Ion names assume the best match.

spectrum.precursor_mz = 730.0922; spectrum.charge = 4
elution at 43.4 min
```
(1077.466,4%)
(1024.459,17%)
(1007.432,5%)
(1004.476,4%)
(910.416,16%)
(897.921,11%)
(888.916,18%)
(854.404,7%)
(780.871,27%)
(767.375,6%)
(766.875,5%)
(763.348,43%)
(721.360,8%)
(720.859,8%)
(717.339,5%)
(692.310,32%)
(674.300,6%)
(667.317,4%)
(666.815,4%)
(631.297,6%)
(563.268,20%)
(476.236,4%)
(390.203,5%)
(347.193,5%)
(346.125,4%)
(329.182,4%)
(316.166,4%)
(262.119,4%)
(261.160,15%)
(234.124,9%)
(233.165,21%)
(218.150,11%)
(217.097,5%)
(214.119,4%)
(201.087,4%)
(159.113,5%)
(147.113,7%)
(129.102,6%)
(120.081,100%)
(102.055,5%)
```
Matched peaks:
147.113: y1 +K
218.150: y2 +A
347.193: y3 +E
476.236: y4 +E
563.268: y5 +S
692.310: y6 +E
763.348: y7 +A
910.416: y8 +F
1024.459: y9 +N
261.160: b2 +FL
390.203: b3 +E
631.297: b10²⁺
666.815: b11²⁺ +A
780.871: b13²⁺ +EV
854.404: b14²⁺ +F
897.921: b15²⁺ +S
1004.476: b17²⁺ +VN
129.102: y1-H2O
329.182: y3-H2O
674.300: y6-H2O
1007.432: y9-NH3
888.916: b15-H2O²⁺
233.165: a2
201.087: int EA
214.119: int VN
234.124: int NF-CO
262.119: int NF
346.125: int ESE
102.055: immonium E
120.081: immonium F
667.317: b11²⁺ 13C
Candidates, best first:
* FLEEAKN[Deamidated]HYQAEVFSVNFAESEEAK - 0.75
* FLEEAKNHYQ[Deamidated]AEVFSVNFAESEEAK - 0.15
The doubt is over which residue is modified.
Precursor neutral mass: 2916.340 Da

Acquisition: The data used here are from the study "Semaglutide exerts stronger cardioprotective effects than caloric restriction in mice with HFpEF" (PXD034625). Sampled organism(s): Mus musculus. The sample: material: blood plasma. The protein sample was treated with trypsin for digestion. The fragments were produced by HCD.